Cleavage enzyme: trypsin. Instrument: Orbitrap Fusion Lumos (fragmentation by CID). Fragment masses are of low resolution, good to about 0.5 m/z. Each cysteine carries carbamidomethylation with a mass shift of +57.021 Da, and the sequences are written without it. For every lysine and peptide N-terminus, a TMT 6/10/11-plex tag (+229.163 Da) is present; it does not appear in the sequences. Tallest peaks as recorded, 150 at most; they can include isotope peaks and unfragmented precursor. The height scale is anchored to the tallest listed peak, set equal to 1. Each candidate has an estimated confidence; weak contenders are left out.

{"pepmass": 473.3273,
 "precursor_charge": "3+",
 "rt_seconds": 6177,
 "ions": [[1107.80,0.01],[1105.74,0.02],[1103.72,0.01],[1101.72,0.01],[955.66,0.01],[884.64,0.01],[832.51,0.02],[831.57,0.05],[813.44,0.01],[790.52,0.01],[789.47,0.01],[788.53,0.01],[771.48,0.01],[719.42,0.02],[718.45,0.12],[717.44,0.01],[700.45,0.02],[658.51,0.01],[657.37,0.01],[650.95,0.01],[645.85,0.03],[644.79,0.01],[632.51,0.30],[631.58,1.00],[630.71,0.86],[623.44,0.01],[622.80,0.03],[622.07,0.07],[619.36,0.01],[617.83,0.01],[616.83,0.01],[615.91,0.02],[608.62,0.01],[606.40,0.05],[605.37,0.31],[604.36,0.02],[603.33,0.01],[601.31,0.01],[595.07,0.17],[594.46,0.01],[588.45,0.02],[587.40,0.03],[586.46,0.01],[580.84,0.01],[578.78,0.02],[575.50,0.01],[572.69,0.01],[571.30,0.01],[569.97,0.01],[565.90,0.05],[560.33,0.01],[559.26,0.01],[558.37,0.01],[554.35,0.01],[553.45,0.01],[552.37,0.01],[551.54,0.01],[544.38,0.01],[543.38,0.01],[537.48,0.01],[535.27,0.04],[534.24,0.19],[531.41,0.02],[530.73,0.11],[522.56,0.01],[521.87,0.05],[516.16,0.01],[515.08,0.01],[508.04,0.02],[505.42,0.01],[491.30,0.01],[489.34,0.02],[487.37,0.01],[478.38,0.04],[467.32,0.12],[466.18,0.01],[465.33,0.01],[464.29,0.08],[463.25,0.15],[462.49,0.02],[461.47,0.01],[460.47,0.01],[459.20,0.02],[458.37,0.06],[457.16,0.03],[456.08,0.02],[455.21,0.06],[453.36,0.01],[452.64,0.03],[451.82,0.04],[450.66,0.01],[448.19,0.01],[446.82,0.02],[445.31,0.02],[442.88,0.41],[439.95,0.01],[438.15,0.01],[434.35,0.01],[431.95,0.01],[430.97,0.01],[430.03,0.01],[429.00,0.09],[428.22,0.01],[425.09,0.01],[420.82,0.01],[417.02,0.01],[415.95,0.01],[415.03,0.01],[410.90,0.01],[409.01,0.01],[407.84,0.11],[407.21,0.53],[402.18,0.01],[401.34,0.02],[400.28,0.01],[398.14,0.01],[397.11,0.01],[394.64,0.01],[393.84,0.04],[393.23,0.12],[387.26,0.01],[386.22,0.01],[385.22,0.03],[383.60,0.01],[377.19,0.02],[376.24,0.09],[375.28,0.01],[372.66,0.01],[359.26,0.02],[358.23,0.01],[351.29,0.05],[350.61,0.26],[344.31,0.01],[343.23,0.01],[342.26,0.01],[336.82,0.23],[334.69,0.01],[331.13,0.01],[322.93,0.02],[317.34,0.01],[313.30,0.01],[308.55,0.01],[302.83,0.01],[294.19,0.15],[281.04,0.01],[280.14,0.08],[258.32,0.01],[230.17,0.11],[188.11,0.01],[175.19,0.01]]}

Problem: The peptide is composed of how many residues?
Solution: A total of 7 residues.

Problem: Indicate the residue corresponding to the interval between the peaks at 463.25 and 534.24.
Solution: The gap comes to 70.99. The residue that fits is alanine (A), residue mass 71.04.

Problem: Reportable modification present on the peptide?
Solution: No reportable modification.

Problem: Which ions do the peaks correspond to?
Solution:
  376.24 y1 +K
  463.25 y2 +S
  534.24 y3 +A
  605.37 y4 +A
  718.45 y5 +L
  831.57 y6 +I
  587.40 b1 +K
  442.88 b4++ +ILA
  478.38 b5++ +A
  521.87 b6++ +S
  359.26 y1-NH3
  294.19 b1++ or y4-H2O++
  350.61 b2++ or y5-H2O++
  407.21 b3++ or y6-H2O++
  467.32 p-H2O+++
  377.19 y1 iso1
  535.27 y3 iso1
  606.40 y4 iso1
  719.42 y5 iso1
  832.51 y6 iso1

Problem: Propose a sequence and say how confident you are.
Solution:
* KILAASK [99%]

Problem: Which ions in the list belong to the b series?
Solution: b1, b4, b5 and b6.

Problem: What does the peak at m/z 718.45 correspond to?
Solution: For m/z 718.45, the assignment is y5: the last 5 residues (LAASK), charge 1+.